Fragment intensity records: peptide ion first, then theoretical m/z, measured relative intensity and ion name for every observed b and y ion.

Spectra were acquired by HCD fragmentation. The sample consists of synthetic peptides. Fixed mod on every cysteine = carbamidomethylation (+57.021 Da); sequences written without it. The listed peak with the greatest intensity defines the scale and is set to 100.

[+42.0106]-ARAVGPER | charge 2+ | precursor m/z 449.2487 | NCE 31
#1 m/z: 175.12 | relInt: 100 | id: y1+
#2 m/z: 270.16 | relInt: 20 | id: b2+
#3 m/z: 297.67 | relInt: 2 | id: b6++
#4 m/z: 304.16 | relInt: 1 | id: y2+
#5 m/z: 314.67 | relInt: 1 | id: y6++
#6 m/z: 341.19 | relInt: 7 | id: b3+
#7 m/z: 392.72 | relInt: 4 | id: y7++
#8 m/z: 401.21 | relInt: 9 | id: y3+
#9 m/z: 458.24 | relInt: 50 | id: y4+
#10 m/z: 497.28 | relInt: 36 | id: b5+
#11 m/z: 557.30 | relInt: 23 | id: y5+
#12 m/z: 594.34 | relInt: 3 | id: b6+
#13 m/z: 628.34 | relInt: 35 | id: y6+
#14 m/z: 723.38 | relInt: 70 | id: b7+

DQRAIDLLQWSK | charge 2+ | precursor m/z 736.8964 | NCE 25
#1 m/z: 147.11 | relInt: 3 | id: y1+
#2 m/z: 234.14 | relInt: 8 | id: y2+
#3 m/z: 400.19 | relInt: 1 | id: b3+
#4 m/z: 420.22 | relInt: 9 | id: y3+
#5 m/z: 463.26 | relInt: 2 | id: b8++
#6 m/z: 527.29 | relInt: 2 | id: b9++
#7 m/z: 548.28 | relInt: 4 | id: y4+
#8 m/z: 584.32 | relInt: 3 | id: b5+
#9 m/z: 620.33 | relInt: 2 | id: b10++
#10 m/z: 661.37 | relInt: 2 | id: y5+
#11 m/z: 663.84 | relInt: 2 | id: b11++
#12 m/z: 679.38 | relInt: 100 | id: y11++
#13 m/z: 699.34 | relInt: 13 | id: b6+
#14 m/z: 774.45 | relInt: 11 | id: y6+
#15 m/z: 812.43 | relInt: 3 | id: b7+
#16 m/z: 889.48 | relInt: 2 | id: y7+
#17 m/z: 925.51 | relInt: 5 | id: b8+
#18 m/z: 1053.57 | relInt: 10 | id: b9+
#19 m/z: 1239.65 | relInt: 5 | id: b10+
#20 m/z: 1326.68 | relInt: 2 | id: b11+

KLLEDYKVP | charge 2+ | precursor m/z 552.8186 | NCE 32
#1 m/z: 116.07 | relInt: 100 | id: y1+
#2 m/z: 215.14 | relInt: 19 | id: y2+
#3 m/z: 242.19 | relInt: 6 | id: b2+
#4 m/z: 343.23 | relInt: 1 | id: y3+
#5 m/z: 355.27 | relInt: 6 | id: b3+
#6 m/z: 445.75 | relInt: 4 | id: b7++
#7 m/z: 484.31 | relInt: 5 | id: b4+
#8 m/z: 495.29 | relInt: 28 | id: b8++
#9 m/z: 599.34 | relInt: 15 | id: b5+
#10 m/z: 750.37 | relInt: 1 | id: y6+
#11 m/z: 762.40 | relInt: 25 | id: b6+
#12 m/z: 863.45 | relInt: 2 | id: y7+
#13 m/z: 890.50 | relInt: 32 | id: b7+
#14 m/z: 989.57 | relInt: 25 | id: b8+

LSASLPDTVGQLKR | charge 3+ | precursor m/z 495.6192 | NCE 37
#1 m/z: 175.12 | relInt: 20 | id: y1+
#2 m/z: 201.12 | relInt: 25 | id: b2+
#3 m/z: 272.16 | relInt: 2 | id: b3+
#4 m/z: 301.19 | relInt: 3 | id: y5++
#5 m/z: 303.21 | relInt: 6 | id: y2+
#6 m/z: 350.73 | relInt: 2 | id: y6++
#7 m/z: 359.19 | relInt: 4 | id: b4+
#8 m/z: 401.25 | relInt: 12 | id: y7++
#9 m/z: 416.30 | relInt: 7 | id: y3+
#10 m/z: 458.76 | relInt: 8 | id: y8++
#11 m/z: 472.28 | relInt: 1 | id: b5+
#12 m/z: 507.29 | relInt: 93 | id: y9++
#13 m/z: 544.36 | relInt: 7 | id: y4+
#14 m/z: 563.83 | relInt: 7 | id: y10++
#15 m/z: 601.38 | relInt: 68 | id: y5+
#16 m/z: 607.35 | relInt: 1 | id: y11++
#17 m/z: 642.87 | relInt: 1 | id: y12++
#18 m/z: 686.38 | relInt: 1 | id: y13++
#19 m/z: 700.45 | relInt: 21 | id: y6+
#20 m/z: 801.49 | relInt: 42 | id: y7+
#21 m/z: 916.52 | relInt: 28 | id: y8+
#22 m/z: 1013.57 | relInt: 100 | id: y9+
#23 m/z: 1126.66 | relInt: 2 | id: y10+
#24 m/z: 1213.69 | relInt: 2 | id: y11+

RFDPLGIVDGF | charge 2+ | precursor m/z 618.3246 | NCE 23
#1 m/z: 166.09 | relInt: 30 | id: y1+
#2 m/z: 223.11 | relInt: 27 | id: y2+
#3 m/z: 304.18 | relInt: 1 | id: b2+
#4 m/z: 338.13 | relInt: 22 | id: y3+
#5 m/z: 400.23 | relInt: 12 | id: b7++
#6 m/z: 437.20 | relInt: 38 | id: y4+
#7 m/z: 449.76 | relInt: 9 | id: b8++
#8 m/z: 507.27 | relInt: 3 | id: b9++
#9 m/z: 535.79 | relInt: 7 | id: b10++
#10 m/z: 550.29 | relInt: 2 | id: y5+
#11 m/z: 607.31 | relInt: 5 | id: y6+
#12 m/z: 629.34 | relInt: 13 | id: b5+
#13 m/z: 686.36 | relInt: 17 | id: b6+
#14 m/z: 799.45 | relInt: 100 | id: b7+
#15 m/z: 817.45 | relInt: 5 | id: y8+
#16 m/z: 898.51 | relInt: 53 | id: b8+
#17 m/z: 1013.54 | relInt: 28 | id: b9+
#18 m/z: 1070.56 | relInt: 21 | id: b10+

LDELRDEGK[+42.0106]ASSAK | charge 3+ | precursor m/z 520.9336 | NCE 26
#1 m/z: 147.11 | relInt: 1 | id: y1+
#2 m/z: 229.12 | relInt: 13 | id: b2+
#3 m/z: 305.18 | relInt: 1 | id: y3+
#4 m/z: 317.18 | relInt: 1 | id: y6++
#5 m/z: 345.69 | relInt: 1 | id: y7++
#6 m/z: 358.16 | relInt: 2 | id: b3+
#7 m/z: 392.21 | relInt: 3 | id: y4+
#8 m/z: 463.25 | relInt: 9 | id: y5+
#9 m/z: 545.78 | relInt: 8 | id: y10++
#10 m/z: 549.77 | relInt: 2 | id: b9++
#11 m/z: 602.32 | relInt: 19 | id: y11++
#12 m/z: 633.36 | relInt: 1 | id: y6+
#13 m/z: 666.84 | relInt: 73 | id: y12++
#14 m/z: 690.38 | relInt: 3 | id: y7+
#15 m/z: 724.35 | relInt: 100 | id: y13++
#16 m/z: 871.42 | relInt: 1 | id: b7+

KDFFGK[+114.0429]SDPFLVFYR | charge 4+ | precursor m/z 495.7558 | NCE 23
#1 m/z: 175.12 | relInt: 2 | id: y1+
#2 m/z: 243.13 | relInt: 7 | id: y3++
#3 m/z: 244.13 | relInt: 3 | id: b2+
#4 m/z: 292.66 | relInt: 18 | id: y4++
#5 m/z: 338.18 | relInt: 15 | id: y2+
#6 m/z: 349.21 | relInt: 5 | id: y5++
#7 m/z: 379.52 | relInt: 1 | id: b9+++
#8 m/z: 391.20 | relInt: 7 | id: b3+
#9 m/z: 419.22 | relInt: 5 | id: b6++
#10 m/z: 466.23 | relInt: 2 | id: b11+++
#11 m/z: 471.27 | relInt: 2 | id: y7++
#12 m/z: 485.25 | relInt: 91 | id: y3+
#13 m/z: 520.25 | relInt: 11 | id: b8++
#14 m/z: 538.27 | relInt: 12 | id: b4+
#15 m/z: 568.77 | relInt: 27 | id: b9++
#16 m/z: 584.32 | relInt: 82 | id: y4+
#17 m/z: 595.29 | relInt: 3 | id: b5+
#18 m/z: 642.31 | relInt: 100 | id: b10++
#19 m/z: 697.40 | relInt: 26 | id: y5+
#20 m/z: 698.85 | relInt: 71 | id: b11++
#21 m/z: 748.38 | relInt: 8 | id: b12++
#22 m/z: 837.43 | relInt: 2 | id: b6+
#23 m/z: 1039.48 | relInt: 3 | id: b8+

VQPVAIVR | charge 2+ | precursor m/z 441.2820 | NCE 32
#1 m/z: 175.12 | relInt: 7 | id: y1+
#2 m/z: 228.13 | relInt: 15 | id: b2+
#3 m/z: 274.19 | relInt: 2 | id: y2+
#4 m/z: 327.72 | relInt: 12 | id: y6++
#5 m/z: 387.27 | relInt: 3 | id: y3+
#6 m/z: 458.31 | relInt: 19 | id: y4+
#7 m/z: 557.38 | relInt: 9 | id: y5+
#8 m/z: 654.43 | relInt: 100 | id: y6+

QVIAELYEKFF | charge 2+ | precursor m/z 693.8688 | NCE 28
#1 m/z: 166.09 | relInt: 35 | id: y1+
#2 m/z: 228.13 | relInt: 100 | id: b2+
#3 m/z: 313.15 | relInt: 49 | id: y2+
#4 m/z: 341.22 | relInt: 33 | id: b3+
#5 m/z: 412.26 | relInt: 8 | id: b4+
#6 m/z: 441.25 | relInt: 45 | id: y3+
#7 m/z: 523.76 | relInt: 3 | id: y8++
#8 m/z: 541.30 | relInt: 16 | id: b5+
#9 m/z: 570.29 | relInt: 27 | id: y4+
#10 m/z: 611.33 | relInt: 9 | id: b10++
#11 m/z: 654.38 | relInt: 12 | id: b6+
#12 m/z: 733.36 | relInt: 50 | id: y5+
#13 m/z: 817.45 | relInt: 8 | id: b7+
#14 m/z: 846.44 | relInt: 33 | id: y6+
#15 m/z: 946.49 | relInt: 11 | id: b8+
#16 m/z: 975.48 | relInt: 31 | id: y7+
#17 m/z: 1046.52 | relInt: 55 | id: y8+
#18 m/z: 1159.60 | relInt: 58 | id: y9+

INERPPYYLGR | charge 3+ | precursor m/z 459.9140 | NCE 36
#1 m/z: 175.12 | relInt: 25 | id: y1+
#2 m/z: 228.13 | relInt: 4 | id: b2+
#3 m/z: 232.14 | relInt: 11 | id: y2+
#4 m/z: 257.14 | relInt: 1 | id: b4++
#5 m/z: 305.67 | relInt: 3 | id: b5++
#6 m/z: 345.22 | relInt: 19 | id: y3+
#7 m/z: 384.71 | relInt: 6 | id: y6++
#8 m/z: 433.23 | relInt: 21 | id: y7++
#9 m/z: 508.29 | relInt: 25 | id: y4+
#10 m/z: 511.28 | relInt: 20 | id: y8++
#11 m/z: 513.28 | relInt: 4 | id: b4+
#12 m/z: 575.80 | relInt: 21 | id: y9++
#13 m/z: 632.83 | relInt: 100 | id: y10++
#14 m/z: 671.35 | relInt: 9 | id: y5+
#15 m/z: 768.40 | relInt: 20 | id: y6+
#16 m/z: 865.46 | relInt: 72 | id: y7+
#17 m/z: 870.45 | relInt: 2 | id: b7+
#18 m/z: 1033.51 | relInt: 2 | id: b8+

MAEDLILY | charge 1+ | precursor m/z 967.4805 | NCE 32
#1 m/z: 182.08 | relInt: 2 | id: y1+
#2 m/z: 203.08 | relInt: 29 | id: b2+
#3 m/z: 295.17 | relInt: 9 | id: y2+
#4 m/z: 332.13 | relInt: 27 | id: b3+
#5 m/z: 447.15 | relInt: 93 | id: b4+
#6 m/z: 560.24 | relInt: 100 | id: b5+
#7 m/z: 673.32 | relInt: 25 | id: b6+
#8 m/z: 786.41 | relInt: 3 | id: b7+

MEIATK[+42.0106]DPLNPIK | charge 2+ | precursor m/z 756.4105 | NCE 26
#1 m/z: 147.11 | relInt: 8 | id: y1+
#2 m/z: 260.20 | relInt: 2 | id: y2+
#3 m/z: 261.09 | relInt: 100 | id: b2+
#4 m/z: 357.25 | relInt: 48 | id: y3+
#5 m/z: 374.17 | relInt: 49 | id: b3+
#6 m/z: 445.21 | relInt: 18 | id: b4+
#7 m/z: 471.29 | relInt: 14 | id: y4+
#8 m/z: 483.78 | relInt: 3 | id: y8++
#9 m/z: 534.31 | relInt: 20 | id: y9++
#10 m/z: 546.26 | relInt: 7 | id: b5+
#11 m/z: 569.83 | relInt: 10 | id: y10++
#12 m/z: 584.38 | relInt: 2 | id: y5+
#13 m/z: 626.37 | relInt: 29 | id: y11++
#14 m/z: 681.43 | relInt: 73 | id: y6+
#15 m/z: 716.36 | relInt: 6 | id: b6+
#16 m/z: 796.46 | relInt: 58 | id: y7+
#17 m/z: 831.39 | relInt: 11 | id: b7+
#18 m/z: 966.56 | relInt: 43 | id: y8+
#19 m/z: 1041.53 | relInt: 3 | id: b9+
#20 m/z: 1067.61 | relInt: 83 | id: y9+
#21 m/z: 1138.65 | relInt: 97 | id: y10+
#22 m/z: 1155.57 | relInt: 8 | id: b10+
#23 m/z: 1251.73 | relInt: 29 | id: y11+
#24 m/z: 1380.77 | relInt: 4 | id: y12+

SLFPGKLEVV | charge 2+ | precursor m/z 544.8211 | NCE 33
#1 m/z: 118.09 | relInt: 20 | id: y1+
#2 m/z: 201.12 | relInt: 77 | id: b2+
#3 m/z: 217.15 | relInt: 8 | id: y2+
#4 m/z: 348.19 | relInt: 6 | id: b3+
#5 m/z: 371.23 | relInt: 46 | id: y7++
#6 m/z: 372.23 | relInt: 7 | id: b7++
#7 m/z: 444.76 | relInt: 10 | id: y8++
#8 m/z: 587.38 | relInt: 5 | id: y5+
#9 m/z: 644.40 | relInt: 12 | id: y6+
#10 m/z: 741.45 | relInt: 100 | id: y7+
#11 m/z: 743.45 | relInt: 5 | id: b7+
#12 m/z: 872.49 | relInt: 10 | id: b8+
#13 m/z: 888.52 | relInt: 18 | id: y8+
#14 m/z: 971.56 | relInt: 3 | id: b9+